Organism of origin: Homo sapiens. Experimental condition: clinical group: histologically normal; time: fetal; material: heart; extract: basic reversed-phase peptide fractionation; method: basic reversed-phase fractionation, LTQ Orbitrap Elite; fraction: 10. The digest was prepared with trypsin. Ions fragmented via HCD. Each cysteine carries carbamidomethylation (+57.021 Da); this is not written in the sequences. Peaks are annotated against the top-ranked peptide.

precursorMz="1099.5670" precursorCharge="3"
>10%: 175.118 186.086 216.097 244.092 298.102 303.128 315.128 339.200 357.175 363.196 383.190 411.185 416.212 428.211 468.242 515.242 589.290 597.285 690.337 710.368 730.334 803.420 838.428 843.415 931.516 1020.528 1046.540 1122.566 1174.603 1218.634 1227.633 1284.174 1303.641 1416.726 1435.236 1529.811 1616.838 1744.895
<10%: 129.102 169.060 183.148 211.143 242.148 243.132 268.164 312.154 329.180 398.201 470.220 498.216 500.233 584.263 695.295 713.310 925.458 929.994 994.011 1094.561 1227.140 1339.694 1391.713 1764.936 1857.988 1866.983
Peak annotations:
- 1227.633: y22^2+
- 589.290: y5
- 315.128: b3
- 690.337: y6
- 1416.726: y12
- 186.086: b2
- 931.516: y8
- 1616.838: y14
- 1303.641: y11
- 803.420: y7
- 1284.174: y23^2+
- 1174.603: y10
- 298.102: b3-17
- 428.211: b4
- 363.196: y3
- 1744.895: y15
- 1122.566: y20^2+
- 597.285: internal PLGAQ(+0.98)E
- 843.415: b8
- 468.242: internal PLGAQ(+0.98)
- 175.118: y1
- 1529.811: y13
- 244.092: internal NE
- 1046.540: y9
- 1218.634: y22-18^2+
- 730.334: b7
- 357.175: internal NEL
- 411.185: b4-17
- 1435.236: y26^2+
- 416.212: internal LSSQ
- 339.200: internal QLP
- 216.097: internal SQ
- 515.242: b5
- 303.128: internal SSQ
- 1391.713: y25^2+
- 1339.694: y24-17^2+
- 169.060: b2-17
- 498.216: b5-17
- 183.148: internal LP-28
- 243.132: internal EL
- 268.164: internal PLG
- 713.310: b7-17
- 1857.988: y16
- 242.148: internal QL
- 211.143: internal LP
- 584.263: b6-18
- 329.180: internal SQL
- 994.011: y17^2+
- 500.233: internal Q(+0.98)ELQ
Possible identities: {"ANELSSQLPLGAQ(+0.98)ELQSILEQDKLTPESTR": 0.98}
Mods: deamidation on Q13
Error: +0.3 ppm
Protein: Titin (TTN, Q8WZ42)
Protein's organism: Homo sapiens
Precursor neutral mass: 3295.679 Da
Order not fixed by the main ion series: A1-N2, S6-Q7, P9-L10, G11-Q13, P26-E27, S28-T29